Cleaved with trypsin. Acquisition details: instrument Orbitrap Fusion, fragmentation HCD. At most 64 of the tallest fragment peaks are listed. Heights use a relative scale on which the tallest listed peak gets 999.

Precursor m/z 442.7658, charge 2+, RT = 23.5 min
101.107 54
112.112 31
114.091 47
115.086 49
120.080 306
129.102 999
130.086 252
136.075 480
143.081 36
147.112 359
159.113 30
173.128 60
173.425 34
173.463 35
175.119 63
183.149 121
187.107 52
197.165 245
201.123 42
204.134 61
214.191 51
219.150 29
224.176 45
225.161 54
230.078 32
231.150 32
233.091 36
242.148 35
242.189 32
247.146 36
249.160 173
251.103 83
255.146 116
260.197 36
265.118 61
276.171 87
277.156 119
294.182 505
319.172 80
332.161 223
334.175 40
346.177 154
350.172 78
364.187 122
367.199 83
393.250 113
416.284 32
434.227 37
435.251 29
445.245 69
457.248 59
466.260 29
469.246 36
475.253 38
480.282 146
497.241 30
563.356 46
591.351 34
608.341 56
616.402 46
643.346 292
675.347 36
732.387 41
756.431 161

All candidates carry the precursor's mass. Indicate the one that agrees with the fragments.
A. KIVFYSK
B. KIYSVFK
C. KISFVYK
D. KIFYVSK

Option: B; peptide: KIYSVFK.

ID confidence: 0.99
Peak labels: y1 at 147.11 | y2 at 294.18 | y3 at 393.25 | y4 at 480.28 | y5 at 643.35 | y6 at 756.43 | b2 at 242.19 | b5 at 591.35 | y1-18 at 129.10 | y1-17 at 130.09 | y2-18 at 276.17 | y2-17 at 277.16 | b2-18 at 224.18 | b2-17 at 225.16 | b4-17 at 475.25 | a1 at 101.11 | a2 at 214.19 | a5 at 563.36 | internal-SV-28 at 159.11 | internal-SV at 187.11 | internal-VF-28 at 219.15 | internal-YS-18 at 233.09 | internal-VF at 247.15 | internal-YS at 251.10 | internal-YSV-18 at 332.16 | internal-SVF at 334.18 | internal-IYS-18 at 346.18 | internal-YSV at 350.17 | internal-IYS at 364.19 | internal-YSVF at 497.24 | Imm-F at 120.08 | Imm-Y at 136.08